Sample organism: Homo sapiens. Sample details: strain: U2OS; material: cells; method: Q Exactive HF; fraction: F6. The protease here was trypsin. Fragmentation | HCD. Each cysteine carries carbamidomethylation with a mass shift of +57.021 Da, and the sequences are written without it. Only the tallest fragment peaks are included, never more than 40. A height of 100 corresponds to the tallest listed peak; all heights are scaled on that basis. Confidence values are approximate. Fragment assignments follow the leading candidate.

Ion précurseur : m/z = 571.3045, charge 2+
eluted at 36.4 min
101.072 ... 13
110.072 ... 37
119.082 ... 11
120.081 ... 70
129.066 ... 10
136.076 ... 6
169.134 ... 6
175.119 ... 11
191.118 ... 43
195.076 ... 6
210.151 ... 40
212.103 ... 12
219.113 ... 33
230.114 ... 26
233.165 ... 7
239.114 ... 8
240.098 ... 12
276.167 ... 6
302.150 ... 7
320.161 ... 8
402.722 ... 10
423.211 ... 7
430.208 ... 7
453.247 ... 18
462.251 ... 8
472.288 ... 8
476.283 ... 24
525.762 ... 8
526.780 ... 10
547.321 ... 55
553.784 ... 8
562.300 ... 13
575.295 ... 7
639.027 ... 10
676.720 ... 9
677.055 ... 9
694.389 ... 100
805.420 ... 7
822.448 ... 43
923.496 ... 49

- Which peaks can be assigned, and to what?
  y1 at 175.119; y2 at 276.167; y4 at 476.283; y5 at 547.321; y6 at 694.389; y7 at 822.448; y8 at 923.496; y8 2+ at 462.251; b2 at 219.113; b3 at 320.161; y7-NH3 at 805.420; y7-H2O 2+ at 402.722; y8-H2O 2+ at 453.247; y9-H2O 2+ at 526.780; b3-H2O at 302.150; b4-H2O at 430.208; a2 at 191.118; p-H2O 2+ at 562.300; int TQ-H2O at 212.103; int TQ at 230.114; immonium Q at 101.072; immonium F at 120.081

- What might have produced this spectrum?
  AFTQFASLTR (prob. 0.99)

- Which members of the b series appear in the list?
  b2 and b3.